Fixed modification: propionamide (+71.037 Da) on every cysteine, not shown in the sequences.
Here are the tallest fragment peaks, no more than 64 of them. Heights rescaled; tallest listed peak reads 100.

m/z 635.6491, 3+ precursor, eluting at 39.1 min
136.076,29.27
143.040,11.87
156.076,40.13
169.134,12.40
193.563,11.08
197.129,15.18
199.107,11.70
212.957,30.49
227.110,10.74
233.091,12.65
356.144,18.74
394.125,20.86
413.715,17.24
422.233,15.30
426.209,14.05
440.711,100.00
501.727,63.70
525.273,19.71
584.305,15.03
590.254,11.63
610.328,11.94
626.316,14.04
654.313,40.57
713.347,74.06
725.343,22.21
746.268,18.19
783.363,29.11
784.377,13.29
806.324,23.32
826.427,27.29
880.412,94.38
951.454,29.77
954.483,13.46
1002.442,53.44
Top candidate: TDKPAAELQAPEEVAQAH - confident
Molecular formula: C81H129N23O30 | Bonds covered: 11 of 17 | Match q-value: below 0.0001 | Protein match: Pyridoxal phosphate homeostasis protein (PLPBP, Q3T0G5) | Protein positions: 256-273 | Taxon: Bos taurus | Residues the ladder does not order: T1-A6, A15-Q16
Peak labels: y1 156.08 | y2 227.11 | internal PEE 356.14 | b8++ 413.72 | y4 426.21 | y8++ 440.71 | y5 525.27 | b6 584.31 | b12++ 626.32 | y6 654.31 | b7 713.35 | y7 783.36 | b8 826.43 | y8 880.41 | y9 951.45 | b9 954.48

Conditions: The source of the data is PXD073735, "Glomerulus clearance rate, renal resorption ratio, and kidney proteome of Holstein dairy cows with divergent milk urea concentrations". The sample analysed here came from Bos taurus. Recorded for this sample: strain: German Holstein; material: kidney cortex and medulla; medium: total mixed ration, 15% crude protein. Protease for the digest: trypsin. Instrument used: Q Exactive HF.